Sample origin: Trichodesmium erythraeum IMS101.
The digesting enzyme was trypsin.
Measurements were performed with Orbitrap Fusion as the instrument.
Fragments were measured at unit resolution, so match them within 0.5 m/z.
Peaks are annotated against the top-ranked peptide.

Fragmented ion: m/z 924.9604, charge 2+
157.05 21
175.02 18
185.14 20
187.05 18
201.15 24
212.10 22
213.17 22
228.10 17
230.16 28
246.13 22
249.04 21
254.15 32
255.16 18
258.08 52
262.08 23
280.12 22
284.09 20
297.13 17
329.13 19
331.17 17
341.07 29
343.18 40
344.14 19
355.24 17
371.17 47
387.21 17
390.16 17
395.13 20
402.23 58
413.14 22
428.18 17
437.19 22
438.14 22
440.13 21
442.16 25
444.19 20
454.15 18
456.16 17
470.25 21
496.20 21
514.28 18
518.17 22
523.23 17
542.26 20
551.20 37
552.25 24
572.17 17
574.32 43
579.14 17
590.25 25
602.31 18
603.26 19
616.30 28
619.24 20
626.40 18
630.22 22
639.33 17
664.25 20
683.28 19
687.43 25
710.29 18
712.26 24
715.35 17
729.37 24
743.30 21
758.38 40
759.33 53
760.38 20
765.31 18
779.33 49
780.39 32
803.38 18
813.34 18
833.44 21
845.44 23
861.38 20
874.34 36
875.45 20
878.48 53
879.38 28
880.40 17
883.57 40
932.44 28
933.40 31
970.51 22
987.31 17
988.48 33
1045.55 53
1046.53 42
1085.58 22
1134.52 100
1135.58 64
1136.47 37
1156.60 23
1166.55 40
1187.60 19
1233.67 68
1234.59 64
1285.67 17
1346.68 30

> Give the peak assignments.
331.17 (y3), 402.23 (y4), 630.22 (y6), 759.33 (y7), 874.34 (y8), 1134.52 (y10), 1233.67 (y11), 1346.68 (y12), 246.13 (b3), 343.18 (b4), 616.30 (b6), 715.35 (b7), 228.10 (b3-H2O), 157.05 (b2-H2O or y1-H2O), 175.02 (b2 or y1), 760.38 (y7+i), 875.45 (y8+i), 1135.58 (y10+i), 1234.59 (y11+i)

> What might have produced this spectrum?
1. SSAPC[Carbamidomethyl]IVFIDEIDAVGR - 99%

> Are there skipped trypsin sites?
Missed sites: 0.